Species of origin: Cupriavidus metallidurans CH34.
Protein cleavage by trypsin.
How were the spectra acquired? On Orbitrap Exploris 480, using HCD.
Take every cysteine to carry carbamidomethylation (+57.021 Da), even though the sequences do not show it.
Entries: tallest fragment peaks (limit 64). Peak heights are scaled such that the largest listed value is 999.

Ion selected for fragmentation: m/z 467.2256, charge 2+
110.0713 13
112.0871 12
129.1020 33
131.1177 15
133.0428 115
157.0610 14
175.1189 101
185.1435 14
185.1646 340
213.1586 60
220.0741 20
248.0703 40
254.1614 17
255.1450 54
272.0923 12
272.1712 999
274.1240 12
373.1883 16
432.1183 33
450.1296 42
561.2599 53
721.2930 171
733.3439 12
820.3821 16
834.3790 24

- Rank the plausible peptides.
  VICSSDPR - secure

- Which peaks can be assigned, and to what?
  112.09  imm. R-NH3
133.04  imm. C(cam)
175.12  y1
185.16  a2
213.16  b2
220.07  internal CS-CO
248.07  internal CS
254.16  y2-H2O
255.15  y2-NH3
272.17  y2
274.12  internal IC
373.19  b3
450.13  internal CSSD
561.26  y5
721.29  y6
834.38  y7

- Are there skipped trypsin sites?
  The peptide contains none.

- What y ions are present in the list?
  y1, y2, y5, y6 and y7.

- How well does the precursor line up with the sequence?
  With a calculated m/z of 467.2266, the error comes to -2.1 ppm.